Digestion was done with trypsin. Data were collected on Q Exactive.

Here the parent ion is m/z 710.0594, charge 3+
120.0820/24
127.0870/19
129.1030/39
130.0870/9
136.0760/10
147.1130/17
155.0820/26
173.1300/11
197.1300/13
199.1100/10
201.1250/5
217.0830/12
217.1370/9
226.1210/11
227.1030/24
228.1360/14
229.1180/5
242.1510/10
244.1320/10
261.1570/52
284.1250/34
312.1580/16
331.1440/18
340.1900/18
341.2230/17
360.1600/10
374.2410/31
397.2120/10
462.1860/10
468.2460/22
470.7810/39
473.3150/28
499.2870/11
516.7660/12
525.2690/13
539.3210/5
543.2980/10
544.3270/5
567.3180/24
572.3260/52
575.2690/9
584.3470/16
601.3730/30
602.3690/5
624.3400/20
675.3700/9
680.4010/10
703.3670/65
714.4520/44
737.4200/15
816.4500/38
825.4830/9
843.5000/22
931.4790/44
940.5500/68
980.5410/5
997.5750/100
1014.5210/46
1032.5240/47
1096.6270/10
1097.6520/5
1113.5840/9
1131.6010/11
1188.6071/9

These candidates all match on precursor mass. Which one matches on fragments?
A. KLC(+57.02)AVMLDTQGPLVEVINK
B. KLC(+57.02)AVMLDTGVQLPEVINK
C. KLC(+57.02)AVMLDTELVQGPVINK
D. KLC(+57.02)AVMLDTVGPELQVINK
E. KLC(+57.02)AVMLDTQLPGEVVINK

Answer: D (KLC(+57.02)AVMLDTVGPELQVINK).

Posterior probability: 99%
Ion assignments:
- 147.1130: y(1)
- 261.1570: y(2)
- 374.2410: y(3)
- 473.3150: y(4)
- 601.3730: y(5)
- 714.4520: y(6)
- 843.5000: y(7)
- 940.5500: y(8)
- 470.7810: y(8)²⁺
- 997.5750: y(9)
- 499.2870: y(9)²⁺
- 1096.6270: y(10)
- 572.3260: b(5)
- 703.3670: b(6)
- 816.4500: b(7)
- 931.4790: b(8)
- 1032.5240: b(9)
- 516.7660: b(9)²⁺
- 1131.6010: b(10)
- 1188.6071: b(11)
- 129.1030: y(1)-H2O
- 130.0870: y(1)-NH3
- 244.1320: y(2)-NH3
- 584.3470: y(5)-NH3
- 825.4830: y(7)-H2O
- 980.5410: y(9)-NH3
- 1014.5210: b(9)-H2O
- 1113.5840: b(10)-H2O
- 544.3270: a(5)
- 675.3700: a(6)
- 127.0870: internal GP-CO
- 155.0820: internal GP
- 173.1300: internal TV-CO
- 199.1100: internal PE-CO
- 201.1250: internal TV
- 217.0830: internal DT
- 227.1030: internal PE
- 228.1360: internal QV
- 229.1180: internal LD
- 242.1510: internal LQ
- 284.1250: internal GPE
- 331.1440: internal C(+57.02)AV
- 340.1900: internal PEL
- 360.1600: internal MLD
- 397.2120: internal GPEL
- 462.1860: internal C(+57.02)AVM
- 468.2460: internal PELQ
- 567.3180: internal PELQV
- 680.4010: internal PELQVI